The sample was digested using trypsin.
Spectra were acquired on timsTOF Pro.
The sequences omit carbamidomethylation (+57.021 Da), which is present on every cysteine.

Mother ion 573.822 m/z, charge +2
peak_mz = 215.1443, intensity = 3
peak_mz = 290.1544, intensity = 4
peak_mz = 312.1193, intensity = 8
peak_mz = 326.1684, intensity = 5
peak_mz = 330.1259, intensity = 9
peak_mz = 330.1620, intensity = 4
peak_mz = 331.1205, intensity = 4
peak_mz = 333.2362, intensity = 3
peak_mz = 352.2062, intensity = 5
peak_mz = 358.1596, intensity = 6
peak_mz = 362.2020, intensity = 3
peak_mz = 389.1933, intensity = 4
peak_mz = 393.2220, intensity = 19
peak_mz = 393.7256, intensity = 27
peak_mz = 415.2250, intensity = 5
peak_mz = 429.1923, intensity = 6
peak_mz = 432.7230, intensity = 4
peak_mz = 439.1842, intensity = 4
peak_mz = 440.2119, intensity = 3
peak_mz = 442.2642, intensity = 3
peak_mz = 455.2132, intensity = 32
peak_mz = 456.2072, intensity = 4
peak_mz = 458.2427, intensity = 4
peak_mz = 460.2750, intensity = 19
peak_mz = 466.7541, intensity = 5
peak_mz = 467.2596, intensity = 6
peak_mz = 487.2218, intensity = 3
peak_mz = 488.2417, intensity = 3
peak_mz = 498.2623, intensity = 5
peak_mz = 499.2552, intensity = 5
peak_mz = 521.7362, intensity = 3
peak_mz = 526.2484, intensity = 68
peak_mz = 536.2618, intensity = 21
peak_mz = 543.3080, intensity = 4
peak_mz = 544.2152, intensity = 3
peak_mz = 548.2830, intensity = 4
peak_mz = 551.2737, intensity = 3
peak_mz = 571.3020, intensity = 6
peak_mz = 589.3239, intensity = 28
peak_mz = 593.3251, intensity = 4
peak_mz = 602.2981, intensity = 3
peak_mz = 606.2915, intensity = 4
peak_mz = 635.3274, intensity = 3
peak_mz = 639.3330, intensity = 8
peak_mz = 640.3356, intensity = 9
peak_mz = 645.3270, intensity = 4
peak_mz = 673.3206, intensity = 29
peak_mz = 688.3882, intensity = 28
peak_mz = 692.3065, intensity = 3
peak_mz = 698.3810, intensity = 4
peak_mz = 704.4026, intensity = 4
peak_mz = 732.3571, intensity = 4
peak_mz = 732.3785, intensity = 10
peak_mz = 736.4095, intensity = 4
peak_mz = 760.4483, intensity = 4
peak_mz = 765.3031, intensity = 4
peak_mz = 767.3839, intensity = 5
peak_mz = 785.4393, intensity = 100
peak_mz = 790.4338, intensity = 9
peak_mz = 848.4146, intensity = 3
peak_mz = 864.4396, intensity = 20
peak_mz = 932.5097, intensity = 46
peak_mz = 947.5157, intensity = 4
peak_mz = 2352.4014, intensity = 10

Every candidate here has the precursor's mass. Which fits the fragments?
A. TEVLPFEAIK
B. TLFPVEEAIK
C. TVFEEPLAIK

B, peptide TLFPVEEAIK.

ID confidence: very strong
Identified fragments: 460.28 -> y_4; 589.32 -> y_5; 688.39 -> y_6; 785.44 -> y_7; 393.22 -> y_7^2+; 932.51 -> y_8; 466.75 -> y_8^2+; 362.20 -> b_3; 442.26 -> y_4-18; 571.30 -> y_5-18; 458.24 -> y_8-17^2+; 312.12 -> int(EEA-18); 326.17 -> int(PVE); 330.13 -> int(EEA); 358.16 -> int(VEE); 455.21 -> int(PVEE); 526.25 -> int(PVEEA); 639.33 -> int(PVEEAI)